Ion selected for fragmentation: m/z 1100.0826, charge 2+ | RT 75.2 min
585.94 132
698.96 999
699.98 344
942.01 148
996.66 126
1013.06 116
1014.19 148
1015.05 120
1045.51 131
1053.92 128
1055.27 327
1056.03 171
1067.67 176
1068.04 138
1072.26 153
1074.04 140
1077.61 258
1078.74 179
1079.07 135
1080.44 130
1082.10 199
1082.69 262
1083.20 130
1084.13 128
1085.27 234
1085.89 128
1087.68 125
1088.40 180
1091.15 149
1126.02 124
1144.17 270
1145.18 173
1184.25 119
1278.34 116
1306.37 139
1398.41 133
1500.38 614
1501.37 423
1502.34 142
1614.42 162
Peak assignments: y5 585.94; y6 698.96; y6 isotope 699.98; y8 942.01; y9 1055.27; b8 1144.17; b8 isotope 1145.18; y10 1184.25; y12 1398.41; b11 1500.38; b11 isotope 1501.37
Proposed sequence: [+229.1629]-AEGQWTLEIQDLPSQVR (strong)
PTMs: a TMT 6/10/11-plex tag on the N-terminus | Error: -1.3 ppm | Share of listed intensity explained: 45% | Bond coverage: 6 of 16 | From protein: Proprotein convertase subtilisin/kexin type 6 (PCSK6, P29122) | Position in protein: 598-614 | Species: Homo sapiens | Observed mass: 2198.151 Da | Order not fixed by the main ion series: A1-W5, T6-L7, Q10-D11, P13-R17

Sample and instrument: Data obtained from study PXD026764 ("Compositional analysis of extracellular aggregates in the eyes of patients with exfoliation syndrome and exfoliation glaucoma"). Species of origin: Homo sapiens. Recorded for this sample: material: lens capsule; fraction: 21% acetonitrile elution step. The proteins were cleaved with trypsin. Instrument: Orbitrap Fusion; fragmentation: CID. Fragment masses are of low resolution, good to about 0.5 m/z.